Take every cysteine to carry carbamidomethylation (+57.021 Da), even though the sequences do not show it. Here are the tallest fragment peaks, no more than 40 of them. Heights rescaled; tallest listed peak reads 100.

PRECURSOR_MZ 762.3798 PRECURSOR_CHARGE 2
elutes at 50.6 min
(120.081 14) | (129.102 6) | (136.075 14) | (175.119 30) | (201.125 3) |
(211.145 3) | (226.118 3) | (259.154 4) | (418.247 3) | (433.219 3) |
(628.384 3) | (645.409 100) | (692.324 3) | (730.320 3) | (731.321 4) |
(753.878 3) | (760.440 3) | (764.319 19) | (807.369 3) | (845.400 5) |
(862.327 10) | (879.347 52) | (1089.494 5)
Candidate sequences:
#1 RFESEDDPLFLR, probability 0.90
Modifications: none; Chemical formula: C68H102N18O22; Error: +2.3 ppm; Bond coverage: 5 of 11; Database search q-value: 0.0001; Residues the ladder does not order: R1-E3, S4-D6, P8-L9, F10-L11
Peak labels: y1 at 175.12, y5 at 645.41, y6 at 760.44, b3 at 433.22, b6 at 764.32, b7 at 879.35, b9 at 1089.49, y3-NH3 at 418.25, y5-NH3 at 628.38, b7-NH3 at 862.33, PL internal at 211.15, Imm-F at 120.08

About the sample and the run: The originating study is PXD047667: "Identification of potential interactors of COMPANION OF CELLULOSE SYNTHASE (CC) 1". Derived from Arabidopsis thaliana. Recorded for this sample: material: seedlings; time: 10 days growth; medium: liquid half-strength Murashige and Skoog with 1% sucrose; extract: microsomal fraction, anti-GFP immunoprecipitation. Protein digestion was performed with trypsin. Data were collected with HCD fragmentation on Q Exactive HF.